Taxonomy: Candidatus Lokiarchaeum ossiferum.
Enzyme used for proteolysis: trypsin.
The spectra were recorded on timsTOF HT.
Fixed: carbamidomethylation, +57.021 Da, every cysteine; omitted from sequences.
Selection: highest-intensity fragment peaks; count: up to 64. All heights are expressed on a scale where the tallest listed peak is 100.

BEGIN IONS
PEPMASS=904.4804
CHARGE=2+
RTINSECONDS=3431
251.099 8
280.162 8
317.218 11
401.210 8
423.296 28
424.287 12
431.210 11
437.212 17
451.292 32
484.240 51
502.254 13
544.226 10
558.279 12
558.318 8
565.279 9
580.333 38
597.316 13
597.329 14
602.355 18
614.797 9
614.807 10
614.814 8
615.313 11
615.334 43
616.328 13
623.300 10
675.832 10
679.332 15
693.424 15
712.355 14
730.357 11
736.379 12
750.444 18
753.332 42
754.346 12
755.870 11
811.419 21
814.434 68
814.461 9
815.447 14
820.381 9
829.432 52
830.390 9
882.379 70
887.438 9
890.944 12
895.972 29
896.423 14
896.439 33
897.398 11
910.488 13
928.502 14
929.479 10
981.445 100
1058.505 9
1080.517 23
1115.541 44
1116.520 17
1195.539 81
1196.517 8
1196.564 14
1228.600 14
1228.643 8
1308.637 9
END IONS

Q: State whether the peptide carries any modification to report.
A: Yes, it is modified: cyclisation to pyroglutamate on the N-terminus.

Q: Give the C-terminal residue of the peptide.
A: K = lysine.

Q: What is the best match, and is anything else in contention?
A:
  [Gln->pyro-Glu]-QLLIELGEDPDREGLK (secure, 99%)

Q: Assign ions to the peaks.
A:
y7	814.434
y10	1115.541
b5	580.333
b4	451.292
precursor-17^2+	895.972
a4	423.296
b7	750.444
y5	602.355
y12^2+	679.332
b6	693.424
y11	1228.600
y10^2+	558.279
y3	317.218
y11^2+ isotope	615.313
y8	929.479
y9	1058.505
y11^2+	614.814

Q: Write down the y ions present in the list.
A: y3, y5, y7, y8, y9, y10, y11 and y12.

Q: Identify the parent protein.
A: GTP cyclohydrolase 1 (folE, A0ABY6HWY0), residues 7 to 22.